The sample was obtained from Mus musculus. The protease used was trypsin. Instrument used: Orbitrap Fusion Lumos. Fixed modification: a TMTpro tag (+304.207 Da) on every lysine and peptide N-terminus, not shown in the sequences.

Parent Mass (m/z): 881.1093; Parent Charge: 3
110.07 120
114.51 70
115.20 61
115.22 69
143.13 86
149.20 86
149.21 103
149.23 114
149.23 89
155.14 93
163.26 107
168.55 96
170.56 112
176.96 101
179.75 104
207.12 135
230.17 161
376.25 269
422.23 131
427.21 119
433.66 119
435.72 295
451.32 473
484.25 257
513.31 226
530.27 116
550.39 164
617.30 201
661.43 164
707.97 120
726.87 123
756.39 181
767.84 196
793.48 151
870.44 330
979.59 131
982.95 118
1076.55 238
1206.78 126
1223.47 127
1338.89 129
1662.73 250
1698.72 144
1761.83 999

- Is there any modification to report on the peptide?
  No.

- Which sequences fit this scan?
  AHQDNPHEGEDQVSDQVK
Match confidence: 0.99
Other possibilities: nothing close

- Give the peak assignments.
  - 451.32: y1
- 550.39: y2
- 793.48: y4
- 979.59: y6
- 376.25: b1
- 513.31: b2
- 756.39: b4
- 870.44: b5
- 435.72: b5++
- 484.25: b6++
- 617.30: b8++
- 767.84: b11++
- 1662.73: b12
- 1761.83: b13
- 661.43: y3-NH3
- 427.21: b5-NH3++
- 110.07: immonium H

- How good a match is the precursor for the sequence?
  By calculation the m/z is 881.1081, which means an error of +1.3 ppm.

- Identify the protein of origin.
  Max-like protein X (Mlx, O08609), residues 221 to 238.

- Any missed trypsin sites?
  It has none.